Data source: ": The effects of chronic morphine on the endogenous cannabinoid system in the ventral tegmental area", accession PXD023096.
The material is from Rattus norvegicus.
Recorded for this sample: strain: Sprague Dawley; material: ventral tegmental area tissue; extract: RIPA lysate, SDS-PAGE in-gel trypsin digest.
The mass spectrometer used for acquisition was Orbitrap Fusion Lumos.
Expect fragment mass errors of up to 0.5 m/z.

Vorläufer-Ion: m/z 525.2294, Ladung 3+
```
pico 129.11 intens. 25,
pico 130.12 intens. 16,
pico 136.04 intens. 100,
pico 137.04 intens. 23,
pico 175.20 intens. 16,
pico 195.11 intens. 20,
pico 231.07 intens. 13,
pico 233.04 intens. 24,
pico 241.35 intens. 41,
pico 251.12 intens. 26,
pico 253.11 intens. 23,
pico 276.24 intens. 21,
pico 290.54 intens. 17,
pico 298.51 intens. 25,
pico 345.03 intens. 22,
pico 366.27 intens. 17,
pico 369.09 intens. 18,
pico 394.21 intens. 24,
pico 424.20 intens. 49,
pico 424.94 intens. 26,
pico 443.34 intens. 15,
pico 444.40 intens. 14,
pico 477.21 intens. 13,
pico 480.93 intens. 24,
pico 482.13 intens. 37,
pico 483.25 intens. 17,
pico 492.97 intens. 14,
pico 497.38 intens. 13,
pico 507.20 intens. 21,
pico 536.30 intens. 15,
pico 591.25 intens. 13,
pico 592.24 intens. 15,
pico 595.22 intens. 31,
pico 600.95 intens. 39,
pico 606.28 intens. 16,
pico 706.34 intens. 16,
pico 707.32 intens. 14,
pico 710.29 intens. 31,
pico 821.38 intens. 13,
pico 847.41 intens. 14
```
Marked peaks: y7-98^2 424.20; b10-98^2 600.95; y4-98 or y11^3 482.13; y5-98 595.22; y8-98^2 480.93; y2 276.24; b3-18 369.09; y1 175.20; y3 443.34; prec-98^3 492.97; y7-98 847.41; a2 231.07
Putative peptide: EEQELHDIHS[Phospho]TR
Est. probability: 90%
Runners-up: EEQELHDIHST[Phospho]R - 5%
Too few site-determining ions to place the modification firmly.
PTMs: phosphorylation on S10
Elemental formula: C61H97N20O27P
Precursor error: +6.0 ppm
Share of listed intensity explained: 31%
Protein match: Neuronal membrane glycoprotein M6-a (Gpm6a, Q812E9)
Protein positions: 258-269
Measured neutral mass: 1572.666 Da
Order taken from the database: E1-H9